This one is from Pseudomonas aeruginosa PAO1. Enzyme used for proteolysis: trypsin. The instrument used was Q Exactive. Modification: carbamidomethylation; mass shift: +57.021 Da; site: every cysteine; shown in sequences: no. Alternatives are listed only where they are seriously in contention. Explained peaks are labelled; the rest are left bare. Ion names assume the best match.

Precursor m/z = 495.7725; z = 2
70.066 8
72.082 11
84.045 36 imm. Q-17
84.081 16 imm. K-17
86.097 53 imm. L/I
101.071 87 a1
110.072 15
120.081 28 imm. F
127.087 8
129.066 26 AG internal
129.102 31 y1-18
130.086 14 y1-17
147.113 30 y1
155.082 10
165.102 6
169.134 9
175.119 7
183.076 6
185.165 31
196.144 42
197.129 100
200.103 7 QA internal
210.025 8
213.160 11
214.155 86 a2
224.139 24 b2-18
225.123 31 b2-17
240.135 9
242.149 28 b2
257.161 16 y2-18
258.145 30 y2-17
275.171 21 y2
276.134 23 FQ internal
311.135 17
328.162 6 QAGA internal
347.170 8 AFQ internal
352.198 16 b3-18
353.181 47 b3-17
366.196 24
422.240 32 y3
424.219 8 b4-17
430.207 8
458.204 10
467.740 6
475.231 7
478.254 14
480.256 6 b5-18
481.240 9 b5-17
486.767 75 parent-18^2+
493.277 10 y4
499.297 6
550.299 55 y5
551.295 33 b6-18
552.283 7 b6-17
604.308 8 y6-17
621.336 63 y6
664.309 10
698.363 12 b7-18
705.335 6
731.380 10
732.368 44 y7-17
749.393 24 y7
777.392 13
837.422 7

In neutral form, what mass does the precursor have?
A neutral mass of 989.530 Da follows from (m/z − 1.00728) × 2.

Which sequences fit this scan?
#1 QIQAGAFQK, 0.99

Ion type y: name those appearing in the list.
y1, y2, y3, y4, y5, y6 and y7.

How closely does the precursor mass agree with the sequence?
Taking 495.7720 as the calculated m/z, the error equals +1.0 ppm.